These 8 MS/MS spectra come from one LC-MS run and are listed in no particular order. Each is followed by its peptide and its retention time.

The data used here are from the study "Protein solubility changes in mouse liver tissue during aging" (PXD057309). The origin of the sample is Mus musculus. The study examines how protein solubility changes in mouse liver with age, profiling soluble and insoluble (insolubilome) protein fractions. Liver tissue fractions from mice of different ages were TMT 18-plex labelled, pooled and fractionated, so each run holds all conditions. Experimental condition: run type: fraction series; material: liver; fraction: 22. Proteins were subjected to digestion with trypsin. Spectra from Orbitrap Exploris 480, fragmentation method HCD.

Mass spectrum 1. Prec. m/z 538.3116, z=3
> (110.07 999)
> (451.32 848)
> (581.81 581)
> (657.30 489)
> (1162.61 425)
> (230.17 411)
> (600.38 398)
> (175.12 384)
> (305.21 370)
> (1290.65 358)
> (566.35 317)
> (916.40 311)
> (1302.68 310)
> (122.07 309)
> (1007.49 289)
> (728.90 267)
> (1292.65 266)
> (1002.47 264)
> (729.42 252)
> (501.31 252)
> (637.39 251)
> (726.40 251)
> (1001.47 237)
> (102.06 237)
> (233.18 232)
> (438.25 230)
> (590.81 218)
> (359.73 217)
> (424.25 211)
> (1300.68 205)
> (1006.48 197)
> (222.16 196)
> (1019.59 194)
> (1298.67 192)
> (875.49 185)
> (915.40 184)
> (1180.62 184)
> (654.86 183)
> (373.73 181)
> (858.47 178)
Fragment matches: y1 +K[TMTpro] = 451.32, y2 +D = 566.35, y3 +A = 637.39, b4 2+ = 373.73, b5 +E = 875.49, b5 2+ = 438.25, b8 +TAD = 1162.61, b8 2+ = 581.81, b2-NH3 = 501.31, b3-NH3 = 600.38, b4-NH3 = 729.42, b5-NH3 = 858.47, imm E = 102.06, intact tag = 305.21
Matches:
- [TMTpro]-RGVEETADK[TMTpro] (99%)
Elution time: 10.2 minutes

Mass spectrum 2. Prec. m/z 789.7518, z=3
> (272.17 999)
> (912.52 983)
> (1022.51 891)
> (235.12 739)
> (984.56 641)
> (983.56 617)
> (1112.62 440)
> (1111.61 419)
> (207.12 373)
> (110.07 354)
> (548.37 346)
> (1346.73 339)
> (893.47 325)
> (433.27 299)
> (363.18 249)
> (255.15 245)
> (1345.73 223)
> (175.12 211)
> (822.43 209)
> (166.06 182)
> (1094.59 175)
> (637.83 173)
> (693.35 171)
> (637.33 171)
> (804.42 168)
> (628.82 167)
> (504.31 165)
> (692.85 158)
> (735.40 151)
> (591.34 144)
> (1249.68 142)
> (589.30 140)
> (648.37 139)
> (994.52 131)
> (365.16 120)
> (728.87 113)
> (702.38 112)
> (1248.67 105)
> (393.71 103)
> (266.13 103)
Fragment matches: y1 +R = 175.12, y2 +P = 272.17, y5 +STE = 589.30, y6 +L = 702.38, y8 +PL = 912.52, y9 +A = 983.56, y10 +Q = 1111.61, y11 +H = 1248.67, y12 +P = 1345.73, b1 +[TMTpro]-Q = 433.27, b2 +A = 504.31, b3 +S = 591.34, b4 +G = 648.37, b5 +S = 735.40, b6 +S = 822.43, b7 +A = 893.47, b8 +E = 1022.51, b10 2+ +PH = 628.82, b11 2+ +Q = 692.85, y2-NH3 = 255.15, y10-NH3 = 1094.59, b6-H2O = 804.42, a8 = 994.52, internal PH-CO = 207.12, internal PH = 235.12, internal HQ = 266.13, internal PHQ = 363.18, imm H = 110.07, b11 2+ isotope = 693.35, y9 isotope = 984.56, y10 isotope = 1112.62, y11 isotope = 1249.68, y12 isotope = 1346.73
Matches:
- [TMTpro]-QASGSSAEPHQAPLLSTEPR (99%)
Elution time: 20.5 minutes

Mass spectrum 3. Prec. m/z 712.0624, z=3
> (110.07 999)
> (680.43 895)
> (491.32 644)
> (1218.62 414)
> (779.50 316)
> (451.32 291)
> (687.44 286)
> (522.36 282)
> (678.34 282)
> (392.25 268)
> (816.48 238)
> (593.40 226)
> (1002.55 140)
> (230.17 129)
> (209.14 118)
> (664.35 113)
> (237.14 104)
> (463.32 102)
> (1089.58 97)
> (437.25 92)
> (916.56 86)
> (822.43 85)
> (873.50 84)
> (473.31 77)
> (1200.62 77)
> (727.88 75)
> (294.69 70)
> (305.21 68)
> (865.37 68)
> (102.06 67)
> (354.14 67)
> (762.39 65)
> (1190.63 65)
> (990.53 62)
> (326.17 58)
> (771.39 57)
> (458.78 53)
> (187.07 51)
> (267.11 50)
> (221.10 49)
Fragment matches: y1 +K[TMTpro] = 451.32, y2 +A = 522.36, y3 +A = 593.40, y4 +S = 680.43, y5 +V = 779.50, y6 +H = 916.56, y6 2+ = 458.78, y13 2+ = 822.43, b1 +[TMTpro]-S = 392.25, b2 +V = 491.32, b4 +PV = 687.44, b5 +E = 816.48, b6 +G = 873.50, b7 +E = 1002.55, b8 +S = 1089.58, b9 +E = 1218.62, b10 2+ +H = 678.34, b11 2+ +V = 727.88, b12 2+ +S = 771.39, b2-H2O = 473.31, b9-H2O = 1200.62, b12-H2O 2+ = 762.39, a2 = 463.32, a9 = 1190.63, internal EG = 187.07, internal HV-CO = 209.14, internal HV = 237.14, internal EH = 267.11, internal PVE = 326.17, internal SEH = 354.14, imm E = 102.06, imm H = 110.07, intact tag = 305.21
Matches:
- [TMTpro]-SVPVEGESEHVSAAK[TMTpro] (99%)
Elution time: 22.4 minutes

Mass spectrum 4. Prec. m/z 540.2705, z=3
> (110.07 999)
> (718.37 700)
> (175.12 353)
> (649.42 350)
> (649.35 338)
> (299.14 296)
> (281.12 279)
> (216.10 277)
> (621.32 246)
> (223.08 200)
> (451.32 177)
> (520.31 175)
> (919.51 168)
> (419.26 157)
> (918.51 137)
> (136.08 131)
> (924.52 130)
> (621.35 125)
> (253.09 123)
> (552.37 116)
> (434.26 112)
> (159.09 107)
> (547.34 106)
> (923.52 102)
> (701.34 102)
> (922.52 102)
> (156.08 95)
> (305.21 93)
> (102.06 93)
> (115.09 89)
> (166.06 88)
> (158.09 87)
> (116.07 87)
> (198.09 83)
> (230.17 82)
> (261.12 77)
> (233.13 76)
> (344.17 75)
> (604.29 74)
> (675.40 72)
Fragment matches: y1 +R = 175.12, y4 +PYW = 621.32, y5 +P = 718.37, b1 +[TMTpro]-N = 419.26, b2 +T = 520.31, b3 +E = 649.35, y1-NH3 = 158.09, y2-NH3 = 344.17, y4-NH3 = 604.29, y5-NH3 = 701.34, a3 = 621.35, internal PY-CO = 233.13, internal HD = 253.09, internal PY = 261.12, imm E = 102.06, imm H = 110.07, imm Y = 136.08, imm W = 159.09, intact tag = 305.21
Matches:
- [TMTpro]-NTEHDPPYWR (99%)
Elution time: 13.4 minutes

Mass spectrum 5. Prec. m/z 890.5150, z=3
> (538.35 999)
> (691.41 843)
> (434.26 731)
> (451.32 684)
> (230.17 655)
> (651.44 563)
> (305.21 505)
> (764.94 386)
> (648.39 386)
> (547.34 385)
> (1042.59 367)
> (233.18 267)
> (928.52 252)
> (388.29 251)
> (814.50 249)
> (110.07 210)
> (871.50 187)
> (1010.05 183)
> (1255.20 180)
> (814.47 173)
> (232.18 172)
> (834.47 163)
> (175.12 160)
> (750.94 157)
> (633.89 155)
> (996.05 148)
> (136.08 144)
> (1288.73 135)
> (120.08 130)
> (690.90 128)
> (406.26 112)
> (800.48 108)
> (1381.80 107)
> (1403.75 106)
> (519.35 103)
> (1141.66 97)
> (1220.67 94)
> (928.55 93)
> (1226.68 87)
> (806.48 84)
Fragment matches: y1 +K[TMTpro] = 451.32, y2 +S = 538.35, y3 +L = 651.44, y4 +Y = 814.50, y5 +N = 928.55, y6 +N = 1042.59, y7 +V = 1141.66, y8 +F = 1288.73, y9 +D = 1403.75, b1 +[TMTpro]-E = 434.26, b2 +I = 547.34, b3 +T = 648.39, b4 +W = 834.47, b5 2+ +K[TMTpro] = 633.89, b6 +D = 1381.80, b6 2+ = 691.41, b7 2+ +F = 764.94, b8 2+ +V = 814.47, b9 2+ +N = 871.50, b10 2+ +N = 928.52, b11 2+ +Y = 1010.05, a1 = 406.26, a2 = 519.35, a4 = 806.48, imm F = 120.08, imm Y = 136.08, intact tag = 305.21
Matches:
- [TMTpro]-EITWK[TMTpro]DFVNNYLSK[TMTpro] (99%)
Elution time: 82.5 minutes

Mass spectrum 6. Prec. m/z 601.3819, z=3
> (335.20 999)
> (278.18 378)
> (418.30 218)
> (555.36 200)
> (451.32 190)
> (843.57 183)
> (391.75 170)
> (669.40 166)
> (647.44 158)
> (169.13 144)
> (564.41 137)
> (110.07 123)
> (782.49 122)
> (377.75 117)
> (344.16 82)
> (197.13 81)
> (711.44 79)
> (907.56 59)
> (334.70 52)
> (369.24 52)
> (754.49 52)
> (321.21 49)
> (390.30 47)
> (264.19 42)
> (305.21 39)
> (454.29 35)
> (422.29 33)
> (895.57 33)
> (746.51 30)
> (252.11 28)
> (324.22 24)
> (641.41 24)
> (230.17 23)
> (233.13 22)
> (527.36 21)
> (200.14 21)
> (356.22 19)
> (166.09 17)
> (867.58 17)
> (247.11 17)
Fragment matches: y1 +K[TMTpro] = 451.32, y2 +L = 564.41, y3 +M[Oxidation] = 711.44, y3 2+ = 356.22, y5 +PV = 907.56, y5 2+ = 454.29, b1 +[TMTpro]-I = 418.30, b2 +H = 555.36, b2 2+ = 278.18, b3 +N = 669.40, b3 2+ = 335.20, b4 +L = 782.49, b4 2+ = 391.75, b5 +I = 895.57, y3-CH4SO = 647.44, y3-CH4SO 2+ = 324.22, y4-CH4SO = 746.51, y5-CH4SO = 843.57, y5-CH4SO 2+ = 422.29, a1 = 390.30, a2 = 527.36, a3 = 641.41, a4 = 754.49, a5 = 867.58, internal PV-CO = 169.13, internal PV = 197.13, internal VM[Oxidation] = 247.11, internal HN = 252.11, internal PVM[Oxidation] = 344.16, imm H = 110.07, intact tag = 305.21
Matches:
- [TMTpro]-IHNLIPVM[Oxidation]LK[TMTpro] (99%)
Elution time: 62.1 minutes

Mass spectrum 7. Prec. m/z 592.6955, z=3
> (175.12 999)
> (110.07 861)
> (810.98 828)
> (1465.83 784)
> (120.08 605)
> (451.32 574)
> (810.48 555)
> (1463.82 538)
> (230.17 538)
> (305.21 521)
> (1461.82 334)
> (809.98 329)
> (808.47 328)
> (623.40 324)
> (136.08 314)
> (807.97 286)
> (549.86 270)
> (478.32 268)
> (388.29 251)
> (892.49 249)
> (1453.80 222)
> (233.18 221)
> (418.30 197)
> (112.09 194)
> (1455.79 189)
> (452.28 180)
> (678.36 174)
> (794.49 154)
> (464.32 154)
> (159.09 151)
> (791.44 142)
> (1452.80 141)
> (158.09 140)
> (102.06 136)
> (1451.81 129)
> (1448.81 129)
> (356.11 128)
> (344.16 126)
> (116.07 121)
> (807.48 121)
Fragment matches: y1 +R = 175.12, y6 = 678.36, y7 +L = 791.44, y8 +T = 892.49, b1 +[TMTpro]-F = 452.28, b4 2+ +K[TMTpro]TL = 549.86, b5 2+ +F = 623.40, y1-NH3 = 158.09, y3-NH3 = 344.16, imm E = 102.06, imm R-NH3 = 112.09, imm F = 120.08, intact tag = 305.21
Matches:
- [TMTpro]-FK[TMTpro]TLFVAGER (99%)
Elution time: 52.9 minutes

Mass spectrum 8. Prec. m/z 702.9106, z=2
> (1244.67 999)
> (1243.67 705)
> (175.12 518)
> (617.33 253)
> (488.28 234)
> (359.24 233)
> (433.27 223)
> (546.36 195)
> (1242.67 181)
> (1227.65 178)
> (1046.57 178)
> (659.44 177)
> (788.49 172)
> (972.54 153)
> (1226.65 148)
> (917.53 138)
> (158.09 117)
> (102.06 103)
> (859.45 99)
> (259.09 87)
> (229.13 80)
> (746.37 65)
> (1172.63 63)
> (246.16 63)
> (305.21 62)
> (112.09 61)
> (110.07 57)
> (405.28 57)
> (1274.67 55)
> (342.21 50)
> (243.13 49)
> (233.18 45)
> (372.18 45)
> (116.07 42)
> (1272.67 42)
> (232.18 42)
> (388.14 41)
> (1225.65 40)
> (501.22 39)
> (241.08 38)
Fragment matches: y1 +R = 175.12, y2 +A = 246.16, y3 +L = 359.24, y4 +E = 488.28, y5 +E = 617.33, y6 +E = 746.37, y7 +L = 859.45, y8 +L = 972.54, b1 +[TMTpro]-Q = 433.27, b2 +L = 546.36, b3 +L = 659.44, b4 +E = 788.49, b5 +E = 917.53, b6 +E = 1046.57, y1-NH3 = 158.09, y2-NH3 = 229.13, y3-NH3 = 342.21, a1 = 405.28, internal EE-H2O = 241.08, internal LE = 243.13, internal EE = 259.09, internal LEE = 372.18, internal EEE = 388.14, internal LEEE = 501.22, imm E = 102.06, imm R-NH3 = 112.09, intact tag = 305.21
Matches:
- [TMTpro]-QLLEEELAR (99%)
Elution time: 44.0 minutes